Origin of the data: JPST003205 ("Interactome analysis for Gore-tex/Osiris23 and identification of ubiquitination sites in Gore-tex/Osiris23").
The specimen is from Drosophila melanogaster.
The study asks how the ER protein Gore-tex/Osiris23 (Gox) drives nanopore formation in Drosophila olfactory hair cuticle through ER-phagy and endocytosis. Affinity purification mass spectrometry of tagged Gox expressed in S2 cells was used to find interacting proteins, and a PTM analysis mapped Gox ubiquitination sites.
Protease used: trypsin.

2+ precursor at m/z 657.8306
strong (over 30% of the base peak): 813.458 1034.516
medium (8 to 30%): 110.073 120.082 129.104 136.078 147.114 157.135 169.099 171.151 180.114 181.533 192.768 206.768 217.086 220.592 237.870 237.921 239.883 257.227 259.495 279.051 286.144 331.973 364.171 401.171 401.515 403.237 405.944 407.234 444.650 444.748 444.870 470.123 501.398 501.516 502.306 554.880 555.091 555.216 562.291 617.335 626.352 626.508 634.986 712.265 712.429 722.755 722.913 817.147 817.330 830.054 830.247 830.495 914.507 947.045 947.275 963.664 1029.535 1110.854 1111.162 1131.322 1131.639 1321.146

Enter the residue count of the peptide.
13 residues in total.

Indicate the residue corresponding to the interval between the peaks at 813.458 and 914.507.
The residue mass of threonine (T) is 101.048, which matches the gap of 101.049.

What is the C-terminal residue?
It is lysine (K).

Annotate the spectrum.
147.114 = y1 +K | 403.237 = y4 +GQA | 502.306 = y5 +V | 617.335 = y6 +D | 813.458 = y8 +PV | 407.234 = y8²⁺ | 914.507 = y9 +T | 1029.535 = y10 +D | 286.144 = b3 +DGL | 401.171 = b4 +D | 129.104 = y1-H2O

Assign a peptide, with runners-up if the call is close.
DGLDTPVDVGQAK
Posterior probability: 0.99
Other possibilities: nothing close

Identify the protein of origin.
Annexin B10 (AnxB10, P22465), residues 162 to 174.

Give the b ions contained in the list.
b3 and b4.

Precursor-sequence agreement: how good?
Theoretical m/z = 657.8304, thus error = +0.3 ppm.